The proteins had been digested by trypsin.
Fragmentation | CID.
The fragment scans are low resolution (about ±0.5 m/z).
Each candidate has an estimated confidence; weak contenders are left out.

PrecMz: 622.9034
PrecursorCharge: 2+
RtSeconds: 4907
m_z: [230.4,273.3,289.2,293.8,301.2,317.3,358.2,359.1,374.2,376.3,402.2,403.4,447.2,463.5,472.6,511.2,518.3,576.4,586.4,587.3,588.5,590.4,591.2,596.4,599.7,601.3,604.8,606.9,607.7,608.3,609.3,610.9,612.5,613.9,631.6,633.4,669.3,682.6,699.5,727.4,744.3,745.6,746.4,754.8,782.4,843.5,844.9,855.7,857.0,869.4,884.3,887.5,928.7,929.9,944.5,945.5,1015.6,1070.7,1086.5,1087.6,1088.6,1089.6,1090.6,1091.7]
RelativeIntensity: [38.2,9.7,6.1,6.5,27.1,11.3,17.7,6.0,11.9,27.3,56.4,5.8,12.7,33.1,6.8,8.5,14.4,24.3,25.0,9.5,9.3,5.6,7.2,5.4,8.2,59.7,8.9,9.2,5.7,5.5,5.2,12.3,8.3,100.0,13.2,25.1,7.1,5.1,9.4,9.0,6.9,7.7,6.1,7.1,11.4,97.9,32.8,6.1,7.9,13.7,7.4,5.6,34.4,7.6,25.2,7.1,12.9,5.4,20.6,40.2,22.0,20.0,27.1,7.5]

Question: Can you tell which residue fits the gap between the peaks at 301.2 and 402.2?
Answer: gap=101.0; residue=threonine (T); residue mass=101.0

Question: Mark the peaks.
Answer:
376.3  y1+
576.4  y3+
633.4  y4+
317.3  y4++
843.5  y6+
944.5  y7+
301.2  b1+
402.2  b2+
612.5  b4+
669.3  b5+
782.4  b6+
869.4  b7+
358.2  y1-H2O+
273.3  a1+
374.2  a2+
613.9  precursor-H2O++
359.1  y1-H2O+ isotope
403.4  b2+ isotope
945.5  y7+ isotope

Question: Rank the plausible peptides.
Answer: (tmt)-ATPLGISK(tmt) [99%]

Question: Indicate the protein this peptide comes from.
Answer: Intraflagellar transport protein 122 homolog (Ift122, Q6NWV3, Mus musculus), residues 929 to 936.